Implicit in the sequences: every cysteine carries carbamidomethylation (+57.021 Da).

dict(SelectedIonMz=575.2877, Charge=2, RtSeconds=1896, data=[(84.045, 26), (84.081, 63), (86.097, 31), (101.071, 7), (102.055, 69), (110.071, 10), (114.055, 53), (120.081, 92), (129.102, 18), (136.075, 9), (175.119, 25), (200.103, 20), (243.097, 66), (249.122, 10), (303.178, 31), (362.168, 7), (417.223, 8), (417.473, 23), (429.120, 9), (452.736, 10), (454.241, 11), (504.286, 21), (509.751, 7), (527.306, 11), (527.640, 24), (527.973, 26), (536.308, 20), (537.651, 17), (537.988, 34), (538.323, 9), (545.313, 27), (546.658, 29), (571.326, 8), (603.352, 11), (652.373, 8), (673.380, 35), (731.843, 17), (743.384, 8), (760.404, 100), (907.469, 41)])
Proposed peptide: [Acetyl]-AEFSQK[GG]QR
How sure: 99%
Close rivals: none in contention
PTMs: acetylation on the N-terminus and a diglycine remnant of ubiquitin on K6
From protein: Mitochondrial dynamics protein MID49 (Mief2, Q5NCS9)
Position in protein: 2-9
Measured neutral mass: 1148.561 Da
Residues whose order the peaks leave open: none
Peak assignments:
84.045,E-H2O immonium
101.071,Q immonium
102.055,E immonium
114.055,b1
120.081,F immonium
175.119,y1
243.097,b2
303.178,y2
362.168,a3
454.241,y6²⁺
509.751,y7-H2O²⁺
527.306,y3-H2O
545.313,y3
673.380,y4
743.384,y5-NH3
760.404,y5
907.469,y6

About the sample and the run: Source species: Mus musculus. The study profiles protein ubiquitination in mouse macrophages polarized by different stimuli. Macrophages treated with PBS (control), LPS (pro-inflammatory) or IL-4 (alternative stimulation) were subjected to ubiquitin-remnant (K-ε-GG) peptide enrichment and label-free LC-MS/MS, one run per condition. Sample details: material: macrophages; treatment: interleukin-4; extract: K-ε-GG ubiquitin remnant peptide enrichment. The proteins were cleaved with trypsin. Instrument: Q Exactive; fragmentation: HCD.